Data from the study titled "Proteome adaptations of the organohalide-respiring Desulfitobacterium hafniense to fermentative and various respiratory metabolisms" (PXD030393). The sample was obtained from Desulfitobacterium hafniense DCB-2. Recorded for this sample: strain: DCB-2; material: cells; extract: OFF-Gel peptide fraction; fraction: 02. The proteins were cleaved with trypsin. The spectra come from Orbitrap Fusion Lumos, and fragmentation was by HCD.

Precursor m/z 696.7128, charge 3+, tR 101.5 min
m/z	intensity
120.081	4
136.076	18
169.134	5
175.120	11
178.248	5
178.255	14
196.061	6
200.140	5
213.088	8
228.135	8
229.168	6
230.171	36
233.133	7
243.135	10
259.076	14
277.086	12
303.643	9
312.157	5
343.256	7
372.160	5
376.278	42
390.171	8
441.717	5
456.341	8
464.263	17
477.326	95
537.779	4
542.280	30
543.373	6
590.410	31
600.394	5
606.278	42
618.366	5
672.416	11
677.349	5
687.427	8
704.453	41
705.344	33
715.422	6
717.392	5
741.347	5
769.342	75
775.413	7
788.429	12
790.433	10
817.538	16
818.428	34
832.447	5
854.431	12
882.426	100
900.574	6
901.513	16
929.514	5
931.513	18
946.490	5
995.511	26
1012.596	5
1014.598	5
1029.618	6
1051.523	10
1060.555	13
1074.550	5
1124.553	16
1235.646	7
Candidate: [TMT6plex]-M[Oxidation]NDYIIEM[Oxidation]LNITK[TMT6plex], probability 99%
Elemental formula: C86[13C]8H156N18[15N]2O28S2; Monoisotopic mass: 2087.1048 Da; Precursor error: +5.6 ppm; Explained intensity: 76%; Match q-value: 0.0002; Protein match: ABC transporter related (Dhaf_2258, B8FSS8); Precursor neutral mass: 2087.117 Da; Order not fixed by the main ion series: M1-D3
Assignments: imm(Y) (136.076), internal LN-CO (200.140), internal LN (228.135), intact tag (230.171), internal IE (243.135), internal EM[Oxidation]-H2O (259.076), internal EM[Oxidation] (277.086), internal IEM[Oxidation]-H2O (372.160), y1 (376.278), internal IEM[Oxidation] (390.171), y2 (477.326), b3-CH4SO (542.280), y3 (590.410), b3 (606.278), y4-NH3 (687.427), y4 (704.453), b4-CH4SO (705.344), a4 (741.347), b4 (769.342), y11-H2O++ (790.433), y5 (817.538), b5-CH4SO (818.428), a5 (854.431), b5 (882.426), y6-CH4SO (900.574), b6-CH4SO (931.513), b6 (995.511), y7-CH4SO (1029.618), b7-CH4SO (1060.555), b7 (1124.553)